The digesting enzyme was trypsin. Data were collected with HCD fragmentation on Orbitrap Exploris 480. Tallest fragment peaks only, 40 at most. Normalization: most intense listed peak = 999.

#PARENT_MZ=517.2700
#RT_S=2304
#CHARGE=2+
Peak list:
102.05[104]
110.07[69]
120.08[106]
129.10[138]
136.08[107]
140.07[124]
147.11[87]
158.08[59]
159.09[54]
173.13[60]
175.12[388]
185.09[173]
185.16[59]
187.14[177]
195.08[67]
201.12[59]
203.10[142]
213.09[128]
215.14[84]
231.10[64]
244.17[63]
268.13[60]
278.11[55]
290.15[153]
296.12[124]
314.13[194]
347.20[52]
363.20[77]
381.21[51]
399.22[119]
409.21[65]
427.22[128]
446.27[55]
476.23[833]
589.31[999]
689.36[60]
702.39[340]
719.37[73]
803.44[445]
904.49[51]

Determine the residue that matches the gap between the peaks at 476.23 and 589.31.
Peak-to-peak difference 113.08; matches leucine or isoleucine (L/I), residue mass 113.08.

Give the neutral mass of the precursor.
1032.525 Da. Working: subtract the proton mass 1.00728 from the m/z, then multiply by 2.

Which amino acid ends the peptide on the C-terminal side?
Residue: arginine (R).

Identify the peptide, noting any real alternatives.
ETTLLWDR
How sure: firm

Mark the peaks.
{"102.05": "a1", "159.09": "Imm-W", "175.12": "y1", "187.14": "internal TL-CO", "203.10": "a2", "213.09": "b2-H2O", "215.14": "internal TL", "231.10": "b2", "290.15": "y2", "314.13": "b3-H2O", "427.22": "b4-H2O", "476.23": "y3", "589.31": "y4", "702.39": "y5", "803.44": "y6", "904.49": "y7"}

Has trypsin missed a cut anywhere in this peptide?
Missed sites: 0.

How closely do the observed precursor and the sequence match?
Calculated m/z 517.2693 implies an error of +1.4 ppm.

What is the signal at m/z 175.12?
At m/z 175.12 the ion is y1, which denotes the last residue (R), charge 1+.